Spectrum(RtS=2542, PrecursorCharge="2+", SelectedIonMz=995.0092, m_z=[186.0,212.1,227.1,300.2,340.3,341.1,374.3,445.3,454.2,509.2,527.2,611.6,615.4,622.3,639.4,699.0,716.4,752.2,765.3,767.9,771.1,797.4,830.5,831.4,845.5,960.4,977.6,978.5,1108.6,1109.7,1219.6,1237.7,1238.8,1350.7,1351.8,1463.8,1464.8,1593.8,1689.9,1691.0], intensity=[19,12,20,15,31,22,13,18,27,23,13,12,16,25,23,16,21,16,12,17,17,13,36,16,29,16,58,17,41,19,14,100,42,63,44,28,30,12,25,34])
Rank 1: GQNPELIEMFNTGLANLK, probability 0.99
PTMs: none
Chemical formula: C87H141N23O28S
Monoisotopic mass: 1988.0037 Da
Matched intensity: 73%
Bond coverage: 13 of 17
Ion assignments:
y3	374.3
y4	445.3
y6	615.4
y7	716.4
y8	830.5
y9	977.6
y10	1108.6
y11	1237.7
y12	1350.7
y13	1463.8
y14^2	797.4
y15	1689.9
y15^2	845.5
b2	186.0
b3	300.2
b6	639.4
y11-18	1219.6
b5-17	509.2
b6-17	622.3
y8 isotope	831.4
y9 isotope	978.5
y10 isotope	1109.7
y11 isotope	1238.8
y12 isotope	1351.8
y13 isotope	1464.8

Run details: Protease: trypsin. The peptide ions were fragmented by HCD; the mass spectrometer was Orbitrap Fusion Lumos. MS2 resolution: low (0.5 m/z tolerance).